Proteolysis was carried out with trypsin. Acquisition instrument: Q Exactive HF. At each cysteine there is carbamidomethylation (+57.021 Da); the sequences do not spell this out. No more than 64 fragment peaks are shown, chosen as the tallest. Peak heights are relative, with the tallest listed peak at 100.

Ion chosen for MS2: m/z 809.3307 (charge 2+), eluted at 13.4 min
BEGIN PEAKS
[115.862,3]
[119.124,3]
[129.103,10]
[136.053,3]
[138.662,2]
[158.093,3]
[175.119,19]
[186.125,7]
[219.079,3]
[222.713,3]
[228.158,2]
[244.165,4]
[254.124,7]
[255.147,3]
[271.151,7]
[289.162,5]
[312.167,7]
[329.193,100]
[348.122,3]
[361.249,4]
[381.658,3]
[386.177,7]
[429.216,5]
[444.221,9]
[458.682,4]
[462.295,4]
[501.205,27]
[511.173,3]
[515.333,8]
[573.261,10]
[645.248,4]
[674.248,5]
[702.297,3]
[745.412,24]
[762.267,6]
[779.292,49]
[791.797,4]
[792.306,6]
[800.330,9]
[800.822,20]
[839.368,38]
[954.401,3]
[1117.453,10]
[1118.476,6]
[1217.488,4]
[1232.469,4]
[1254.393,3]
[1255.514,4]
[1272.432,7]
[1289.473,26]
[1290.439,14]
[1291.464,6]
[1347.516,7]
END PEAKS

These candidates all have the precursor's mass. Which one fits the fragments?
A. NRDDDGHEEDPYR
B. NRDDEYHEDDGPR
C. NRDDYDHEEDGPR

Option C. Matched b and y ions per candidate: 8 for A, 12 for B and 18 for C.

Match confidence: almost certain
Fragment matches:
| m/z | ion |
|---|---|
| 329.19 | y3 |
| 779.29 | b6 |
| 839.37 | y7 |
| 501.21 | b4 |
| 1289.47 | b10 |
| 800.82 | parent-NH3^2 |
| 175.12 | y1 |
| 1117.45 | y9 |
| 573.26 | y5 |
| 444.22 | y4 |
| 800.33 | parent-H2O^2 |
| 312.17 | y3-NH3 |
| 271.15 | b2 |
| 254.12 | b2-NH3 |
| 1272.43 | b10-NH3 |
| 386.18 | b3 |
| 1347.52 | y11 |
| 762.27 | b6-NH3 |
| 674.25 | y11^2 |
| 645.25 | b10^2 |
| 1232.47 | y10 |
| 458.68 | b7^2 |
| 954.40 | y8 |
| 702.30 | y6 |
| 255.15 | y2-NH3 |
| 158.09 | y1-NH3 |